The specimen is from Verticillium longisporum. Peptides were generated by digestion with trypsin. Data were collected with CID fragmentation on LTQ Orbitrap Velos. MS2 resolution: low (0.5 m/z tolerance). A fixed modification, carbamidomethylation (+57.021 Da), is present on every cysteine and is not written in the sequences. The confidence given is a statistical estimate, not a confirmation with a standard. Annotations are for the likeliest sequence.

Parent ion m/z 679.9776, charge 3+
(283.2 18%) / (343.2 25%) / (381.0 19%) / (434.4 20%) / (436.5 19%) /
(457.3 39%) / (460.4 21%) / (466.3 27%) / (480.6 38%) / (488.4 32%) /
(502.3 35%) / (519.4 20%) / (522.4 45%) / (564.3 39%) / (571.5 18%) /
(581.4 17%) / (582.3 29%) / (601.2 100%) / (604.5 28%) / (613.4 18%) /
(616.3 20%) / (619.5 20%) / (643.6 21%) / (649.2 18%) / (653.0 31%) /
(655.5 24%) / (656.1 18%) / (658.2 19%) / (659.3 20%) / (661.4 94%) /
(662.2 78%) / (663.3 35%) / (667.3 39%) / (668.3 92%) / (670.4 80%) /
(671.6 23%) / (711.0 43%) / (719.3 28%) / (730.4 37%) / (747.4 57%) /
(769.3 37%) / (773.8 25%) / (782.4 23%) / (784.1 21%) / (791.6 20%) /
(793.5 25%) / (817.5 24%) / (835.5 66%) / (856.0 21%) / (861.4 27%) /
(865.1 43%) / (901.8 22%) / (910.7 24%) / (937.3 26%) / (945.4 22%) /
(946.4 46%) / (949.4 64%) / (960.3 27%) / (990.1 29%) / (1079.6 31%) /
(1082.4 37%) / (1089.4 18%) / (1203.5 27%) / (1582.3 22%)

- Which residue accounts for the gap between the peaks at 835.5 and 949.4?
  The match is asparagine (N): gap 113.9, residue mass 114.0.

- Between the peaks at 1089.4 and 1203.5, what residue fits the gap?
  They sit 114.1 apart, and that matches asparagine (N) (residue mass 114.0).

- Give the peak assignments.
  [(457.3, "y3+ +FYK"), (601.2, "y5+ +GS"), (835.5, "y7+ +FS"), (949.4, "y8+ +N"), (910.7, "y17++"), (519.4, "b5+"), (747.4, "b7+ +DI"), (861.4, "b9+ +GG"), (480.6, "b10++ +V"), (1089.4, "b11+ +E"), (1203.5, "b12+ +N"), (791.6, "b16++"), (865.1, "b17++ +F"), (817.5, "y7-H2O+"), (616.3, "b6-H2O+"), (730.4, "b7-NH3+"), (782.4, "b16-H2O++"), (856.0, "b17-H2O++"), (719.3, "b14++ or a7+"), (946.4, "b18++ or y18++")]

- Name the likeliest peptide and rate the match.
  FANDADIGGVENFSGSFYK (confidence 99%)

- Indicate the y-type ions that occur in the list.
  y3, y5, y7, y8 and y17.

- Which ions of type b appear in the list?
  b5, b7, b9, b10, b11, b12, b16 and b17.

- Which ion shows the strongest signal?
  mz=601.2; ion=y5+; description=the last 5 residues (GSFYK), charge 1+

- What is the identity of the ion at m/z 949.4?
  The ion y8+ gives the peak at m/z 949.4; it corresponds to the last 8 residues (NFSGSFYK), charge 1+.